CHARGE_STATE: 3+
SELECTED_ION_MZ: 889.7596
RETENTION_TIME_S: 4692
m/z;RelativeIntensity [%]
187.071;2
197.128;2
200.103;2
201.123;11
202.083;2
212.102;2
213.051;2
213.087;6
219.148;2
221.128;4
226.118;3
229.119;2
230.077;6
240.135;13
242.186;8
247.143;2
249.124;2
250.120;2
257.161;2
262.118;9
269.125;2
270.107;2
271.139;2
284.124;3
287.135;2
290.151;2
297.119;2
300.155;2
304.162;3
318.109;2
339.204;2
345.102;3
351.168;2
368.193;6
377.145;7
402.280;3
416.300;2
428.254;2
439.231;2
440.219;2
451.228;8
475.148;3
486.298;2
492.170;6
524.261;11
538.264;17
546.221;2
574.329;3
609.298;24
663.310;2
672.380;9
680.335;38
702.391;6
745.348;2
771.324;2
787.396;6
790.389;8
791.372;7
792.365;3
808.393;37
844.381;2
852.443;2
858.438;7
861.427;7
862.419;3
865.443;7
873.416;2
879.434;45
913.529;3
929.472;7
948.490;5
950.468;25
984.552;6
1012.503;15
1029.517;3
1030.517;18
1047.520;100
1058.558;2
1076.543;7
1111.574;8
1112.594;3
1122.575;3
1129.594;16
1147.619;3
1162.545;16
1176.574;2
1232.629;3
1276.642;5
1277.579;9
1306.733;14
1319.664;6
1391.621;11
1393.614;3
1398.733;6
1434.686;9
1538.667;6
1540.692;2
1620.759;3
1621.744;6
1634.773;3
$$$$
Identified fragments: 304.16 = y2+, 451.23 = y3+, 226.12 = y3++, 538.26 = y4+, 609.30 = y5+, 680.34 = y6+, 808.39 = y7+, 879.43 = y8+, 440.22 = y8++, 950.47 = y9+, 1047.52 = y10+, 524.26 = y10++, 1162.55 = y11+, 1277.58 = y12+, 1391.62 = y13+, 1538.67 = y14+, 242.19 = b2+, 672.38 = b6+, 787.40 = b7+, 858.44 = b8+, 929.47 = b9+, 1030.52 = b10+, 1129.59 = b11+, 1276.64 = b12+, 1620.76 = b15+, 287.14 = y2-NH3+, 663.31 = y6-NH3+, 790.39 = y7-H2O+, 791.37 = y7-NH3+, 861.43 = y8-H2O+, 862.42 = y8-NH3+, 1029.52 = y10-H2O+, 1012.50 = b10-H2O+, 1111.57 = b11-H2O+, 187.07 = internal GE, 200.10 = internal AQ, 201.12 = internal TV, 202.08 = internal ND-CO, 213.09 = internal DP, 219.15 = internal VF-CO, 230.08 = internal ND, 240.14 = internal PAA, 247.14 = internal VF, 262.12 = internal FN, 271.14 = internal AAQ, 284.12 = internal DPA, 300.16 = internal LGE, 318.11 = internal GEM, 345.10 = internal NDD, 368.19 = internal PAAQ, 377.15 = internal FND, 439.23 = internal PAAQA, 492.17 = internal FNDD
Candidate: LKLGEMDAATVFNDDPAAQAASFER 99%
Elemental formula: C115H179N31O40S
Error: -2.9 ppm
Bond coverage: 19 of 24
Protein: 1-(5-phosphoribosyl)-5-[(5-phosphoribosylamino)methylideneamino] imidazole-4-carboxamide isomerase (hisA, A0A1I7NT73)
Location: 42-66

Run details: Sample organism: Hyphomicrobium sp. MC8b. Sample details: strain: MC8b; material: cells; medium: mineral minimal medium; time: exponential phase; genome: PRJEB40967. Enzyme used for proteolysis: trypsin. The experiment used Q Exactive HF as its mass spectrometer.